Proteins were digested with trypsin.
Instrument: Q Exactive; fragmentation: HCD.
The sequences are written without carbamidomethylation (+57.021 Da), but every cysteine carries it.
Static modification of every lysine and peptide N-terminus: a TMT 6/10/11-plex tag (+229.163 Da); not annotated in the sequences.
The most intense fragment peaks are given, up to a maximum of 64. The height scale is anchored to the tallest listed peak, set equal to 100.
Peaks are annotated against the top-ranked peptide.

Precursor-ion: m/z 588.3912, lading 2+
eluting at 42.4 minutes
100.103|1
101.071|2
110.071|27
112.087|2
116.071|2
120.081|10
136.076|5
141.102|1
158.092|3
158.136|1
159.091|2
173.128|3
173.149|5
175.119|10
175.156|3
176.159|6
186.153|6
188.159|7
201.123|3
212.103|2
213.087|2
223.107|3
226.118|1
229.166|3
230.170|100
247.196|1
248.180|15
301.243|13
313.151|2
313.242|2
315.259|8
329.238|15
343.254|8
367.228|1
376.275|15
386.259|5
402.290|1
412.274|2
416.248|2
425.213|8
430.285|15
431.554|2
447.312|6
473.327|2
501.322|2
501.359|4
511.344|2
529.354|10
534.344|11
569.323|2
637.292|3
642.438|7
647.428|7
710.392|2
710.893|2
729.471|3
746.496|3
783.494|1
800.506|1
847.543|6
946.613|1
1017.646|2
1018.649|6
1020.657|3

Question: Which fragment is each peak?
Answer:
y1: 376.28
y2: 447.31
y3: 534.34
y4: 647.43
y5: 746.50
y6: 847.54
b1: 329.24
b2: 430.29
b3: 529.35
b4: 642.44
b5: 729.47
b6: 800.51
b2-H2O: 412.27
b3-H2O: 511.34
a1: 301.24
a2: 402.29
a3: 501.36
intact tag: 230.17

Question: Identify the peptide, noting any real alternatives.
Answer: VTVLSAK - 0.99